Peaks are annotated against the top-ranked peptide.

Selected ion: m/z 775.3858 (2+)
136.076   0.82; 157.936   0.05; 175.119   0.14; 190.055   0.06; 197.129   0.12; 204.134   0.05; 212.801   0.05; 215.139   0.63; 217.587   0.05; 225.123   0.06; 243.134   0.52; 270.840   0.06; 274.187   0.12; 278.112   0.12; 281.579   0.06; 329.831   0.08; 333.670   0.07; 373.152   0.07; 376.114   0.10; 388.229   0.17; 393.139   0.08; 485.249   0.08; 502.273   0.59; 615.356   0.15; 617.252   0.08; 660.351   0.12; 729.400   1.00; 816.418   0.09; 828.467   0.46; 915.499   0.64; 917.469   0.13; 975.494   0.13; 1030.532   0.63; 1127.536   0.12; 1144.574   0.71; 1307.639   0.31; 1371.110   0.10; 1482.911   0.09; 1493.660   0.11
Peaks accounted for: 175.119: y1 +R; 274.187: y2 +V; 388.229: y3 +N; 502.273: y4 +N; 615.356: y5 +L; 729.400: y6 +N; 828.467: y7 +V; 915.499: y8 +S; 1030.532: y9 +D; 1144.574: y10 +N; 1307.639: y11 +Y; 243.134: b2 +EL; 485.249: y4-NH3; 1127.536: y10-NH3; 225.123: b2-H2O; 617.252: b5-H2O; 215.139: a2; 278.112: internal YN; 393.139: internal YND; 136.076: Imm-Y
Call: ELYNDSVNLNNVR 0.99
Chemical formula: C65H104N20O24; Error: +2.5 ppm; Explained intensity: 82%; Bond coverage: 11 of 12; Protein's organism: Candidatus Thiodictyon; Neutral mass: 1548.757 Da

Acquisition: Species: Candidatus Thiodictyon syntrophicum str. Cad16. Purple sulfur bacterium str. Cad16T cultures were incubated in dialysis bags in the Lake Cadagno chemocline for three months. Samples were taken during day (light) and night (dark) to compare the proteome by label-free quantitative proteomics. Conditions of this sample: strain: Cad16T; genome: GCA_002813775.1; material: cells from in situ dialysis bag culture; medium: autotrophic Pfennig's medium II; setting: Lake Cadagno chemocline, in situ. The protease used was trypsin. Fragment spectra were generated by HCD and measured on Q Exactive.